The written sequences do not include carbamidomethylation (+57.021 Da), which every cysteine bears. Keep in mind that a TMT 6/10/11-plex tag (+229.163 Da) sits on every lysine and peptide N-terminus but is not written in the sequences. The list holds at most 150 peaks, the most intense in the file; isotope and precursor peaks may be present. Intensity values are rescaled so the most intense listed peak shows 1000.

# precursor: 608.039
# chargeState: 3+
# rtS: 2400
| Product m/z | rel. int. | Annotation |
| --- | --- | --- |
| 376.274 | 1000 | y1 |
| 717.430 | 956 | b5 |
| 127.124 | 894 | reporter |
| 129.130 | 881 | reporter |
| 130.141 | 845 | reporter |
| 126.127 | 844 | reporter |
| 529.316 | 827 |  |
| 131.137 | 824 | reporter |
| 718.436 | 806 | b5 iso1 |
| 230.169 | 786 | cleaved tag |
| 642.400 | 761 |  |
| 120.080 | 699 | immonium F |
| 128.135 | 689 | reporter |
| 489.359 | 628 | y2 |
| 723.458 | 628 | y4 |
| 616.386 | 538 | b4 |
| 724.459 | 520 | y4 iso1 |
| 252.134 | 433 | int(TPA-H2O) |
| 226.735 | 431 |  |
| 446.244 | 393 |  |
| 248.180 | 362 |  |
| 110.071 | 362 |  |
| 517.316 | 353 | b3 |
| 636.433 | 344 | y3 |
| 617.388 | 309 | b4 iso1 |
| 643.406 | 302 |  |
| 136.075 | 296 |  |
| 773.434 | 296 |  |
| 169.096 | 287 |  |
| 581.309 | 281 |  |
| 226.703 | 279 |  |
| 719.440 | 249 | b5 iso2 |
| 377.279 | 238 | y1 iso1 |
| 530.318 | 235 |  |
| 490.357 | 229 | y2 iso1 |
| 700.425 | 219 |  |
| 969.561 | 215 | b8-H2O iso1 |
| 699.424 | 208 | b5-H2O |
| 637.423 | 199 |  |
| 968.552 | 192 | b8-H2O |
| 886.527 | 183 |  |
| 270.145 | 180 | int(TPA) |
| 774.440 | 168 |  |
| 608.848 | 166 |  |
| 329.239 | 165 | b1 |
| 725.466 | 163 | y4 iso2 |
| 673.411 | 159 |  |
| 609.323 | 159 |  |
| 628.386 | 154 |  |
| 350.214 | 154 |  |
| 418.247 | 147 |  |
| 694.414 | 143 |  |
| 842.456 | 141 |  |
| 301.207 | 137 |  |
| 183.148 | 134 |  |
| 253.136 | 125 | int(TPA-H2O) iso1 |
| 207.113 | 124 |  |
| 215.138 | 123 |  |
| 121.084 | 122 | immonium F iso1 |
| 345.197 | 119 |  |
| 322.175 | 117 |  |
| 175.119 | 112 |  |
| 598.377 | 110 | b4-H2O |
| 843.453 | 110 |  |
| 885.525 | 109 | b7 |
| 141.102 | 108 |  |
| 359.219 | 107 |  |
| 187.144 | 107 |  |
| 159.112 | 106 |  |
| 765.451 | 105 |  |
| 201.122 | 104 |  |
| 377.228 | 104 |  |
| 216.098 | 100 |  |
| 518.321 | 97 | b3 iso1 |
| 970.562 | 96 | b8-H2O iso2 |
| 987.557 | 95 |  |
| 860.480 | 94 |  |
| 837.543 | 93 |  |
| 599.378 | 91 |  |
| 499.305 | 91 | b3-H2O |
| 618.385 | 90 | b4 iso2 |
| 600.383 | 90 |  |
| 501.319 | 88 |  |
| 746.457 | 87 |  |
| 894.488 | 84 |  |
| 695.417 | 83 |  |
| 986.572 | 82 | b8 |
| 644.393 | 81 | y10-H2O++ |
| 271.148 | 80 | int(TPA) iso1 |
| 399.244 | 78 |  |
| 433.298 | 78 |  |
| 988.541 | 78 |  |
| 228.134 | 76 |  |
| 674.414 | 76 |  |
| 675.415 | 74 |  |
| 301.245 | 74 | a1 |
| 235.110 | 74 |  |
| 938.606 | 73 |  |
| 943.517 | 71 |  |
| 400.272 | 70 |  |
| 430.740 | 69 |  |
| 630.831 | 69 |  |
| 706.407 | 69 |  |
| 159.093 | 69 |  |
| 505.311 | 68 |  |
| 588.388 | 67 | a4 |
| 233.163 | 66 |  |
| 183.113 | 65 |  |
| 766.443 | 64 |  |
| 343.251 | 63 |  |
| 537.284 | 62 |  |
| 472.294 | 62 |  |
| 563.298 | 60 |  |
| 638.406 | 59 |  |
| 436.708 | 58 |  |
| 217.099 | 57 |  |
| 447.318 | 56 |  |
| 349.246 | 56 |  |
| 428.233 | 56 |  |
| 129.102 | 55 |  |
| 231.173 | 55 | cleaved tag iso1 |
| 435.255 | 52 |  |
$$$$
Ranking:
1. VSTVTPATISFLK [near certain, 99%]
Chemical formula: C79[13C]8H146N16[15N]2O23 | Calculated mass: 1821.1017 Da | Share of listed intensity explained: 58% | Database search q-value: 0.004 | Residues the ladder does not order: S2-T3, P6-A7

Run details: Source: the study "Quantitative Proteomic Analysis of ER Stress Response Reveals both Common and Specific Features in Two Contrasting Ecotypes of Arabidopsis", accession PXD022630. The biological material was derived from Arabidopsis thaliana. Proteins were subjected to digestion with trypsin. Data were collected with HCD fragmentation on Q Exactive.